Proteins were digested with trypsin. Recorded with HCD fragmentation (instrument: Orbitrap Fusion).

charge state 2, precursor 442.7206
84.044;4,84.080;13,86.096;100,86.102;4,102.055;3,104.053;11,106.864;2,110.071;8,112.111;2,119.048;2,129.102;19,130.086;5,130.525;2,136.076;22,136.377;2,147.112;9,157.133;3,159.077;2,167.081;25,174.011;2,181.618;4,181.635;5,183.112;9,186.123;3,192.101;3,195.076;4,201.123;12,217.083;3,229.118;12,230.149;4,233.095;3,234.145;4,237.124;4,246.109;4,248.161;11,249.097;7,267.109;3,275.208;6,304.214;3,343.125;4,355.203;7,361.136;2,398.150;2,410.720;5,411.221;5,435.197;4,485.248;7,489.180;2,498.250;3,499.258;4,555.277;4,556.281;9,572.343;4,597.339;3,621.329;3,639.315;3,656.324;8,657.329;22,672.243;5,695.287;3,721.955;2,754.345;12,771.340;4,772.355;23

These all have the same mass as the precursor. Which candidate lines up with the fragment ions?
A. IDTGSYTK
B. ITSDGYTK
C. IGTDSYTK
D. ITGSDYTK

The answer is A.

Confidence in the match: 0.99
Peak annotations: {"Imm-K-NH3": 84.080, "Imm-L/I": 86.096, "y1-H2O": 129.102, "y1-NH3": 130.086, "Imm-Y": 136.076, "y1": 147.112, "int TG": 159.077, "a2": 201.123, "int DT": 217.083, "b2": 229.118, "y2-H2O": 230.149, "int TGS": 246.109, "y2": 248.161, "int DTGS": 361.136, "y3": 411.221, "y4": 498.250, "y5": 555.277, "y6": 656.324, "y7": 771.340}